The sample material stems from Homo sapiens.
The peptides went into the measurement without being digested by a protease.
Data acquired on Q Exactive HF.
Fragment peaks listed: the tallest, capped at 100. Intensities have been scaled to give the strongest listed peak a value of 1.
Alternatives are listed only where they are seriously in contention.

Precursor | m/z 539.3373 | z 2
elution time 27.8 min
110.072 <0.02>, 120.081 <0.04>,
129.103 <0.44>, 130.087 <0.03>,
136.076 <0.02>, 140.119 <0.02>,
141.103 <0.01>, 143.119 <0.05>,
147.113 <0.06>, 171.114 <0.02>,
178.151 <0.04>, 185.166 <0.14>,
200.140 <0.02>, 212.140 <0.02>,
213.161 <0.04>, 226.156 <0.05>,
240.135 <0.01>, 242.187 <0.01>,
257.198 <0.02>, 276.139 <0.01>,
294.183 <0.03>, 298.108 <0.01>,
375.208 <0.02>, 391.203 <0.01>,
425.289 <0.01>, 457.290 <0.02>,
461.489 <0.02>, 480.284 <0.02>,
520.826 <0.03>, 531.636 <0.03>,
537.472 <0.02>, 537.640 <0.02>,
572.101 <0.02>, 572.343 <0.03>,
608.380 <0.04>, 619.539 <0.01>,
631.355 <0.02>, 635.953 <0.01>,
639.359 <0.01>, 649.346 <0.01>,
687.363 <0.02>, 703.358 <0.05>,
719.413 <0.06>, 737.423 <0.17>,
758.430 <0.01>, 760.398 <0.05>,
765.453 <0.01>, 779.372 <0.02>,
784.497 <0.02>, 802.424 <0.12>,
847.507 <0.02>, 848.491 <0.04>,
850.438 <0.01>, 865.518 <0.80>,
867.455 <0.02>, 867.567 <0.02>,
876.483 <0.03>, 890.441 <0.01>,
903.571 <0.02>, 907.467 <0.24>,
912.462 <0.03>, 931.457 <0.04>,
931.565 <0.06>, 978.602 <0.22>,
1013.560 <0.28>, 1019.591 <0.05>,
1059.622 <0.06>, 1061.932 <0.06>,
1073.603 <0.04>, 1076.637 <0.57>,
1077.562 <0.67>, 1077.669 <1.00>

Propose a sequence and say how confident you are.
VIKEKSVFK (prob. 99%)

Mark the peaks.
immonium F (120.081); y1-H2O (129.103); y1-NH3 (130.087); y1 (147.113); a2 (185.166); b2 (213.161); y2 (294.183); y4 (480.284); y5 (608.380); y6-H2O (719.413); y6 (737.423); b7 (784.497); y7-H2O (847.507); y7-NH3 (848.491); y7 (865.518); a8 (903.571); b8 (931.565); y8 (978.602); precursor (1077.669)

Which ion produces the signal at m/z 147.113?
The signal at m/z 147.113 is annotated y1: the last residue (K), charge 1+.